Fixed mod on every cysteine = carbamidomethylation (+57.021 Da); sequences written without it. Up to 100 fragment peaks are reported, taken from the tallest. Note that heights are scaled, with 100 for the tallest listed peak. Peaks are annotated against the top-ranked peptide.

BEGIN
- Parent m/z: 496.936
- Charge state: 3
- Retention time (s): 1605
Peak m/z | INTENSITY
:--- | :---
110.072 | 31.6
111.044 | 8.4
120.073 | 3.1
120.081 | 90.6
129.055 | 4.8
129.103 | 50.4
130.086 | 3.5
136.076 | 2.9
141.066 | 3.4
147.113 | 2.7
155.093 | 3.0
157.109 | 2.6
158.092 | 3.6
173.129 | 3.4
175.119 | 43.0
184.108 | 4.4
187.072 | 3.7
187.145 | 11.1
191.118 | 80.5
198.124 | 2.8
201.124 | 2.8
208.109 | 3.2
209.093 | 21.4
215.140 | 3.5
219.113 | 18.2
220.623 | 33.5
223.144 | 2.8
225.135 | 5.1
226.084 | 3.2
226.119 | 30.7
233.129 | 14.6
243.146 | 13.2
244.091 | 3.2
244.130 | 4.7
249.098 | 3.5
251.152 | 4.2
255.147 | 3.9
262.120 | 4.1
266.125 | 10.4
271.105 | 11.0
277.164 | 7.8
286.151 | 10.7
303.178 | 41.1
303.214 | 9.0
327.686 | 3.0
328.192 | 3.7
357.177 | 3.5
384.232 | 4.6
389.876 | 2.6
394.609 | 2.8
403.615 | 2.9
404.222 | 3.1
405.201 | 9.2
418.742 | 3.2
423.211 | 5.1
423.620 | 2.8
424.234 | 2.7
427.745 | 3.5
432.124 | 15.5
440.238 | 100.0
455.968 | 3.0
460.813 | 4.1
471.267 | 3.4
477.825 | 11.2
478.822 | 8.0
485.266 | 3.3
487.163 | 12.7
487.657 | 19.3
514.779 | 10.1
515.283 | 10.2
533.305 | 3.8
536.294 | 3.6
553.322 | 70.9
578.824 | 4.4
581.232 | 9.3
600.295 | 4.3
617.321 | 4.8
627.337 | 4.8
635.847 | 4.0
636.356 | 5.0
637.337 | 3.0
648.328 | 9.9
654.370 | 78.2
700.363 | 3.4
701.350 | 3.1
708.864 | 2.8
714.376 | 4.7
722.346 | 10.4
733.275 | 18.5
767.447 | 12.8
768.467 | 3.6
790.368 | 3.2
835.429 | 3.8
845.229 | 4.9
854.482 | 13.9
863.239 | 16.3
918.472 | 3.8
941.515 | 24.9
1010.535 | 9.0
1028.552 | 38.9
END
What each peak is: 175.119 -> y1 +R | 303.178 -> y2 +Q | 440.238 -> y3 +H | 220.623 -> y3^2 | 553.322 -> y4 +L | 277.164 -> y4^2 | 654.370 -> y5 +T | 327.686 -> y5^2 | 767.447 -> y6 +L | 384.232 -> y6^2 | 854.482 -> y7 +S | 427.745 -> y7^2 | 941.515 -> y8 +S | 471.267 -> y8^2 | 1028.552 -> y9 +S | 514.779 -> y9^2 | 578.824 -> y10^2 +K | 635.847 -> y11^2 +N | 424.234 -> y11^3 | 219.113 -> b2 +AF | 722.346 -> b7 | 835.429 -> b8 +L | 157.109 -> y1-H2O | 158.092 -> y1-NH3 | 286.151 -> y2-NH3 | 423.211 -> y3-NH3 | 536.294 -> y4-NH3 | 636.356 -> y5-H2O | 637.337 -> y5-NH3 | 418.742 -> y7-H2O^2 | 1010.535 -> y9-H2O | 627.337 -> y11-NH3^2 | 918.472 -> b9-H2O | 191.118 -> a2 | 173.129 -> int. SL-CO | 187.145 -> int. LT-CO | 201.124 -> int. SL | 215.140 -> int. LT | 243.146 -> int. NK | 251.152 -> int. LH | 262.120 -> int. FN | 266.125 -> int. HQ | 110.072 -> H immonium | 120.081 -> F immonium | 515.283 -> y9^2+i
Best match: AFNKSSSLTLHQR (near certain, 99%)
PTMs: none; Elemental formula: C64H105N21O20; Calculated monoisotopic mass: 1487.7845 Da; Matched intensity: 68%; Protein match: Endothelial zinc finger protein induced by tumor necrosis factor alpha (ZNF71, Q9NQZ8); Position in protein: 306-318; Taxon: Homo sapiens; Observed mass: 1487.786 Da

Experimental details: The sample was taken from Homo sapiens. For digestion, trypsin was used. Method used for fragmentation: HCD.